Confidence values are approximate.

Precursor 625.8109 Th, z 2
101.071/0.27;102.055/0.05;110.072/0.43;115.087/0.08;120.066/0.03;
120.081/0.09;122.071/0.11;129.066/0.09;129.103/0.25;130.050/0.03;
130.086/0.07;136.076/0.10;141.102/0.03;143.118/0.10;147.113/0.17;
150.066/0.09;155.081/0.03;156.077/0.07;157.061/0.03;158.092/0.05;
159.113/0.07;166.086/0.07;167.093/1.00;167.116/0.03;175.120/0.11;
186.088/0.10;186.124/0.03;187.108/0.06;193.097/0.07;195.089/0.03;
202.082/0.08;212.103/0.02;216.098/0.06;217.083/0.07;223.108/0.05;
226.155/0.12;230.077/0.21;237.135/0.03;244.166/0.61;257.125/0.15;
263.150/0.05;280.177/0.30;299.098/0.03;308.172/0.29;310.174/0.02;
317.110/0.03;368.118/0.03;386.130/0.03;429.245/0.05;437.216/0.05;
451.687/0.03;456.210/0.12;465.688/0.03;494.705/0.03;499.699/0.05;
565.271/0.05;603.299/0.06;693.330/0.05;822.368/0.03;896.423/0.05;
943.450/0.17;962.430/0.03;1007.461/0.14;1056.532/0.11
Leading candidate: (+57.02)-HLEQQEGQPK (50%); alternatively H(+57.02)LEQQEGQPK (40%)
Protein: Involucrin (IVL, P07476)
Location: 315-324
Neutral mass: 1249.607 Da
Peak identities under the best match: y1 = 147.11 | y2 = 244.17 | y4 = 429.25 | y8 = 943.45 | y9 = 1056.53 | b1 = 195.09 | b2 = 308.17 | b3 = 437.22 | b4 = 565.27 | b5 = 693.33 | b6 = 822.37 | b8 = 1007.46 | y1-H2O = 129.10 | y1-NH3 = 130.09 | y2-H2O = 226.16 | a1 = 167.09 | a2 = 280.18 | int. GQ-CO = 158.09 | int. GQ = 186.09 | int. QQ = 257.13 | Imm-Q = 101.07 | Imm-E = 102.06 | Imm-H = 110.07

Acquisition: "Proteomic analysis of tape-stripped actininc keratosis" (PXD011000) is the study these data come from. organism=Homo sapiens. Sample details: material: skin stratum corneum (tape strip); clinical group: actinic keratosis lesion. Proteins were subjected to digestion with trypsin. Instrument: Q Exactive, HCD.